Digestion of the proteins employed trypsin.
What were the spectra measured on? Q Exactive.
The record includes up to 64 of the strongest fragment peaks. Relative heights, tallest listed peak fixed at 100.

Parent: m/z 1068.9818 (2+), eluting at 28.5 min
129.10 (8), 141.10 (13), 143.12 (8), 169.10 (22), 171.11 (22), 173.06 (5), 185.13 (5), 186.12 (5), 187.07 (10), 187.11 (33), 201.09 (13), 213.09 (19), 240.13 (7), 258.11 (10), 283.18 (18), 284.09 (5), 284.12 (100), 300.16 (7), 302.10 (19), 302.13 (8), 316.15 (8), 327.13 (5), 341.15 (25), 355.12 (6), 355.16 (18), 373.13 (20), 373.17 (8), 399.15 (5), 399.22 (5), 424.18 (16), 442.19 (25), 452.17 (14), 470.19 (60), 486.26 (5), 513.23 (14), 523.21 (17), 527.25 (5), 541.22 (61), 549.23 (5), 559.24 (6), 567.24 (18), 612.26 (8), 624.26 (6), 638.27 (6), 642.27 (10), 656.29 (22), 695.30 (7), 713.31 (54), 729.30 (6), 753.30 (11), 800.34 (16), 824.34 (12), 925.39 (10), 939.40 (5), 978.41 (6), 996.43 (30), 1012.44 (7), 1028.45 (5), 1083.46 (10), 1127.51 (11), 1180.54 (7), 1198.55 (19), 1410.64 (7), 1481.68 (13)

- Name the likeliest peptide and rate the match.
  VAIDSPGKEDDAPDAPADGEAP (confidence 0.99)

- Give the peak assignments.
  a_2 at 143.12; y_2-H2O at 169.10; b_2 at 171.11; y_2 at 187.11; int. APA at 240.13; int. GEA at 258.11; int. PGK at 283.18; int. DAP at 284.12; int. AID at 300.16; int. DDA at 302.10; y_3 at 316.15; int. PADG at 341.15; y_4-H2O at 355.16; int. ADGE at 373.13; y_4 at 373.17; int. DDAP at 399.15; b_4 at 399.22; y_5-H2O at 470.19; b_5 at 486.26; int. PGKED at 527.25; y_6-H2O at 541.22; y_6 at 559.24; int. PDAPAD at 567.24; y_7-H2O at 638.27; int. PGKEDD at 642.27; y_7 at 656.29; y_9-H2O at 824.34; y_10 at 939.40; b_11 at 1127.51; b_12-H2O at 1180.54; b_12 at 1198.55; b_14 at 1410.64; b_15 at 1481.68